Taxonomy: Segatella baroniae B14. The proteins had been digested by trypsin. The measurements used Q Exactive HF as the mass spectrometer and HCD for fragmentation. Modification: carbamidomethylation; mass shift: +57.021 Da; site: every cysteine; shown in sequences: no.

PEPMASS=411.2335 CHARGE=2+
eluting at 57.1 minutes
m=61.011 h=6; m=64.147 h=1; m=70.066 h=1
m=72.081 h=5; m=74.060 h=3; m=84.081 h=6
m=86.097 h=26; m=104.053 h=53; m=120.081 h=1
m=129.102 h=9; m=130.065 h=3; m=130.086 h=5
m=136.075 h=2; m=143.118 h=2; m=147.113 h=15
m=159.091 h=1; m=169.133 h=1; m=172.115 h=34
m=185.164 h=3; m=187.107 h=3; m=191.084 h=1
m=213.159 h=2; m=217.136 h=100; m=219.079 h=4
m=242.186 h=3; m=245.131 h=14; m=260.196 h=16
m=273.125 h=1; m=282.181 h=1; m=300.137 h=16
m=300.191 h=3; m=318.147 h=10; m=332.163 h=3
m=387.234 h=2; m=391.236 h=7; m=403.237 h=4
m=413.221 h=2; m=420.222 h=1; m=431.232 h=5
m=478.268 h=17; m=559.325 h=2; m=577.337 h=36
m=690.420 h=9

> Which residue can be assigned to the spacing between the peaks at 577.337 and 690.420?
Subtraction gives 113.083, which matches the residue mass of leucine or isoleucine (L/I) (113.084).

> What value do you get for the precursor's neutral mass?
From (m/z − 1.00728) × 2 we get 820.452 Da.

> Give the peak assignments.
147.11 = y1 +K; 260.20 = y2 +L; 391.24 = y3 +M; 478.27 = y4 +S; 577.34 = y5 +V; 690.42 = y6 +I; 245.13 = b2 +MI; 431.23 = b4 +VS; 129.10 = y1-H2O; 130.09 = y1-NH3; 242.19 = y2-H2O; 559.33 = y5-H2O; 413.22 = b4-H2O; 217.14 = a2; 403.24 = a4; 185.16 = int. IV-CO; 187.11 = int. VS; 191.08 = int. SM-CO; 213.16 = int. IV; 219.08 = int. SM; 282.18 = int. IVS-H2O; 300.14 = int. VSM-H2O; 300.19 = int. IVS; 318.15 = int. VSM; 332.16 = int. SML; 72.08 = Imm-V; 84.08 = Imm-K-NH3; 86.10 = Imm-L/I; 104.05 = Imm-M

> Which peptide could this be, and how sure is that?
#1 MIVSMLK: 0.99

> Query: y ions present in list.
y1, y2, y3, y4, y5 and y6.